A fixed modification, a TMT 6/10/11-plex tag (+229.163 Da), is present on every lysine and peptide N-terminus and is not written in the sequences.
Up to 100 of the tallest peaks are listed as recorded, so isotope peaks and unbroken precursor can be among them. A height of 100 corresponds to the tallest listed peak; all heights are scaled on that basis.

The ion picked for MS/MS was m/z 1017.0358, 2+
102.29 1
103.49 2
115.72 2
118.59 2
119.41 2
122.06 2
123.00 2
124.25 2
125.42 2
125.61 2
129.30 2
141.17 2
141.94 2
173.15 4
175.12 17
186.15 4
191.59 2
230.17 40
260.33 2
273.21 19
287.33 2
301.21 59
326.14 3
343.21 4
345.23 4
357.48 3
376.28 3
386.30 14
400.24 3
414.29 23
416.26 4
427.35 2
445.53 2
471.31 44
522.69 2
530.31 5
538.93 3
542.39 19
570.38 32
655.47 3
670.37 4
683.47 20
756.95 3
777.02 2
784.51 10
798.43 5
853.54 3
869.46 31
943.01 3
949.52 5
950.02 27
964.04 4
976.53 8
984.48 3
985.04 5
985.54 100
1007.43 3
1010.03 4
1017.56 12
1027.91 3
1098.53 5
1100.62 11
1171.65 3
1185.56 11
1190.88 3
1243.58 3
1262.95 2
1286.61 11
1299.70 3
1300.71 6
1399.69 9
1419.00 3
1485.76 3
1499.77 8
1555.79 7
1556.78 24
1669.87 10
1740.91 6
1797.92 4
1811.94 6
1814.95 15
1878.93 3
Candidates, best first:
1) AIGVLTSGGDAQGM(ox)NAAVR, 99%
Modifications: oxidation on M14; Chemical formula: C81[13C]4H146N25[15N]O29S; Calculated monoisotopic mass: 2032.0574 Da; Error: -0.2 ppm; Intensity explained: 56%; Backbone bonds with an ion: 13 of 18; Observed mass: 2032.057 Da; Residues the ladder does not order: S7-D10, G13-M14, A17-V18
Fragment assignments:
mz,ion
175.12,y1 +R
345.23,y3 +AV
416.26,y4 +A
530.31,y5 +N
301.21,b1 +A
414.29,b2 +I
471.31,b3 +G
570.38,b4 +V
683.47,b5 +L
784.51,b6 +T
1100.62,b10
1171.65,b11 +A
1299.70,b12 +Q
670.37,y7-CH4SO
869.46,y9-CH4SO
984.48,y10-CH4SO
1098.53,y12-CH4SO
1185.56,y13-CH4SO
1286.61,y14-CH4SO
1399.69,y15-CH4SO
1555.79,y17-CH4SO
853.54,b7-H2O
1485.76,b14-H2O
273.21,a1
386.30,a2
542.39,a4
655.47,a5
985.04,parent-CH4SO²⁺
230.17,cleaved tag

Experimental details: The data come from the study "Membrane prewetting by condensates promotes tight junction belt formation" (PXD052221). Species of origin: Canis lupus familiaris. Sample conditions: strain: MDCK-II. Proteins were digested with trypsin. The data come from Orbitrap Fusion Lumos.